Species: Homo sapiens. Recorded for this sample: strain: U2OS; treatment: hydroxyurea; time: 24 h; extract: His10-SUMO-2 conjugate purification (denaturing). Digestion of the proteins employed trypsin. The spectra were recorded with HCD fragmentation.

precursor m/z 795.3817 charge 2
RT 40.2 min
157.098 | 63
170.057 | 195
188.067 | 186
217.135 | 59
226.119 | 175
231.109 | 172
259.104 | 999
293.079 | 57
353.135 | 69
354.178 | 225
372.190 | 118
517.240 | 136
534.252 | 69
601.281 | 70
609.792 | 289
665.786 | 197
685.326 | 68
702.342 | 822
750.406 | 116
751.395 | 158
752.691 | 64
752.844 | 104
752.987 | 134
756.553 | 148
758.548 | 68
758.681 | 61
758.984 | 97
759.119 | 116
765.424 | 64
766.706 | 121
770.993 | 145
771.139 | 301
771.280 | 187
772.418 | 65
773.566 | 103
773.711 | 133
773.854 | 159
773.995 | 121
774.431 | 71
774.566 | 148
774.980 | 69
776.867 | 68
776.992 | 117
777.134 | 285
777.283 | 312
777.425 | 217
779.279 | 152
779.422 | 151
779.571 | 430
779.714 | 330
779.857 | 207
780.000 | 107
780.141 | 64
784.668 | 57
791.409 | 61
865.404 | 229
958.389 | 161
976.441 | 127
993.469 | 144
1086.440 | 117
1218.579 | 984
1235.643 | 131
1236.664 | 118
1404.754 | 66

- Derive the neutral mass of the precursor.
  Taking the proton mass 1.00728 off the m/z and then multiplying by 2 gives 1588.749 Da.

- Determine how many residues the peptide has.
  Residue count: 15.

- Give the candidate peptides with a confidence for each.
  (carb)-SGALPQQYPASGENK [0.99]

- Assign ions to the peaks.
  534.25 -> y5; 702.34 -> y7; 865.40 -> y8; 993.47 -> y9; 1218.58 -> y11; 609.79 -> y11^2; 188.07 -> b2; 259.10 -> b3; 372.19 -> b4; 976.44 -> y9-NH3; 601.28 -> y11-NH3^2; 170.06 -> b2-H2O; 354.18 -> b4-H2O; 231.11 -> a3; 226.12 -> int(PQ); 517.24 -> int(PQQY); 685.33 -> int(PQQYPA)

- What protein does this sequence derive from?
  Zinc finger transcription factor Trps1 (TRPS1, Q9UHF7), residues 863 to 877.

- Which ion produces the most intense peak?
  It is b3 at m/z 259.104: the first 3 residues (SGA), charge 1+.

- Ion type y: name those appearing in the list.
  y5, y7, y8, y9 and y11.